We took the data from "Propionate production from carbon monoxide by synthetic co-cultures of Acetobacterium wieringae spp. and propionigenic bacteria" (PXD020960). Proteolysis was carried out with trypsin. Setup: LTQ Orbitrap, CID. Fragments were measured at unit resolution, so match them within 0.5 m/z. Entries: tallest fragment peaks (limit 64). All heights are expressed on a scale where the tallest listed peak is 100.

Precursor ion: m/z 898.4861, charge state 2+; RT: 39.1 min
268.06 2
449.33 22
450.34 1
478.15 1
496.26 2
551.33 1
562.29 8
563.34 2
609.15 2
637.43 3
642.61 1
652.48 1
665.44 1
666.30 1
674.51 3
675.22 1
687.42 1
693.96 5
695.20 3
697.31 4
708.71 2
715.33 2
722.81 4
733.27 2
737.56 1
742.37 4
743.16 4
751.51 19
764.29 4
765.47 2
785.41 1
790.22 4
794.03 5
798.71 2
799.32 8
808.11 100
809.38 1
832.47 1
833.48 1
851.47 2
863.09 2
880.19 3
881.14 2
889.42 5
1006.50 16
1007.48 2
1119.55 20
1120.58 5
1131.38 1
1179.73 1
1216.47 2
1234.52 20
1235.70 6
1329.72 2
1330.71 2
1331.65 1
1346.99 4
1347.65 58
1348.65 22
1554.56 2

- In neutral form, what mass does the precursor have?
  1794.958 Da, the result of (m/z minus 1.00728) times 2.

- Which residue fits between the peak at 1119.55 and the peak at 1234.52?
  Difference 114.97, in line with aspartate (D) (residue mass 115.03).

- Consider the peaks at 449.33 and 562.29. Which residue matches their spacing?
  The gap amounts to 112.96; the matching residue is leucine or isoleucine (L/I) at residue mass 113.08.

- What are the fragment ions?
  m/z 449.33: y4
m/z 562.29: y5
m/z 790.22: y7
m/z 764.29: b7
m/z 1006.50: b9
m/z 1119.55: b10
m/z 1234.52: b11
m/z 1347.65: b12
m/z 722.81: b13++
m/z 751.51: b14++
m/z 808.11: b15++
m/z 1329.72: b12-H2O
m/z 889.42: p-H2O++
m/z 450.34: y4 isotope
m/z 563.34: y5 isotope
m/z 765.47: b7 isotope
m/z 1007.48: b9 isotope
m/z 1120.58: b10 isotope
m/z 1235.70: b11 isotope
m/z 1348.65: b12 isotope

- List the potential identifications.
  LKGHNDVEIIDLPGIY - 0.99